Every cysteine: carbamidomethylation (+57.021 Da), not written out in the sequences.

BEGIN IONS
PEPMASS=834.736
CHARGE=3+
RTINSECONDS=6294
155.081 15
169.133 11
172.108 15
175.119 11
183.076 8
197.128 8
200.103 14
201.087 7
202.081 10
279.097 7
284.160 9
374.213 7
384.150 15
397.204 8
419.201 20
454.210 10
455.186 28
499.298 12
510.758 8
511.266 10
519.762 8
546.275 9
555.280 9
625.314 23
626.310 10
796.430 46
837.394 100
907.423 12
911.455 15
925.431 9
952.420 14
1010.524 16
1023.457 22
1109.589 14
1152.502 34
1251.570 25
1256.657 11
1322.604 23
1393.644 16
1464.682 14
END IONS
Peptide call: QASNAGPVAELAAAVEADPDNHQAR
Estimated confidence: near certain, 99%
Mods: none
Chemical formula: C103H164N34O39
Calculated mass: 2501.1895 Da
Matched intensity: 71%
Bond coverage: 13 of 24
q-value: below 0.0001
Protein: Thioredoxin (SPO3423, Q5LMY9)
Residues: 214-238
Residues whose order the peaks leave open: Q1-A2, S3-E10, P19-D20, N21-H22, Q23-A24
Peak identities:
155.081  GP internal
169.133  PV-CO internal
172.108  a2
175.119  y1
183.076  b2-NH3
197.128  PV internal
200.103  b2
201.087  AE internal
202.081  SN internal
374.213  y3
384.150  b4-NH3
397.204  PVAE internal
419.201  y7++
455.186  b5-NH3
625.314  y5
837.394  y7
907.423  b10-H2O
925.431  b10
952.420  y8
1023.457  y9
1152.502  y10
1251.570  y11
1322.604  y12
1393.644  y13
1464.682  y14

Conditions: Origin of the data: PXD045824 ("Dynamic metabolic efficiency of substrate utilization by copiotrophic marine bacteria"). Species listed for the study: Alteromonas macleodii and Ruegeria pomeroyi DSS-3. Experimental condition: strain: DSS-3; material: cells; medium: acetate. Proteolysis: trypsin. The experiment used Orbitrap Fusion as its mass spectrometer.